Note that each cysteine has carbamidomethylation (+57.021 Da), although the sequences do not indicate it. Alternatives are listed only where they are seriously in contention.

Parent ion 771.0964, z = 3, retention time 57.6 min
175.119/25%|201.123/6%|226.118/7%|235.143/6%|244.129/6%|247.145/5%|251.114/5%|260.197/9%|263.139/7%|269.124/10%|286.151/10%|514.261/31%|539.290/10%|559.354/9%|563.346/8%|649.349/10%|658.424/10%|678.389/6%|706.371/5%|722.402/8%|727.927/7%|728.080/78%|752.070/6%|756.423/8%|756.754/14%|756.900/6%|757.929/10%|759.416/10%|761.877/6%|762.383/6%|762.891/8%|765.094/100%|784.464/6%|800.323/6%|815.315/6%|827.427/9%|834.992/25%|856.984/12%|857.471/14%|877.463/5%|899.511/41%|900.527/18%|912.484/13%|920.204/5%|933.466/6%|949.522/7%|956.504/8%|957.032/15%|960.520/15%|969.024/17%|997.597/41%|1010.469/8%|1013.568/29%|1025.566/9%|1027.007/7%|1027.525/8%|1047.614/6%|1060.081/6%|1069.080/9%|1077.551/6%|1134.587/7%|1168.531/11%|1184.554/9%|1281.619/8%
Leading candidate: ERLDETLVANRNEIVALLSR - high
Modifications: none | Elemental formula: C98H171N31O33 | Theoretical neutral mass: 2310.2656 Da | Mass error: +0.8 ppm | Bond coverage: 16 of 19 | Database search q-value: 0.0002 | Observed mass: 2310.267 Da
Peak assignments:
175.12	y1
559.35	y5
658.42	y6
678.39	y12^2+
727.93	y13^2+
784.46	y14^2+
834.99	y15^2+
899.51	y16^2+
957.03	y17^2+
1013.57	y18^2+
728.08	y19^3+
286.15	b2
514.26	b4
956.50	b8
649.35	b11^2+
706.37	b12^2+
827.43	b14^2+
912.48	b16^2+
969.02	b17^2+
1025.57	b18^2+
1069.08	b19^2+
269.12	b2-17
761.88	b13-18^2+
762.38	b13-17^2+
960.52	b17-17^2+
1060.08	b19-18^2+
765.09	precursor-18^3+
201.12	int(LS)
762.89	b13-17^2+ isotope

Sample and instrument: Protein digestion was performed with trypsin. The mass spectrometer used for acquisition was Q Exactive HF.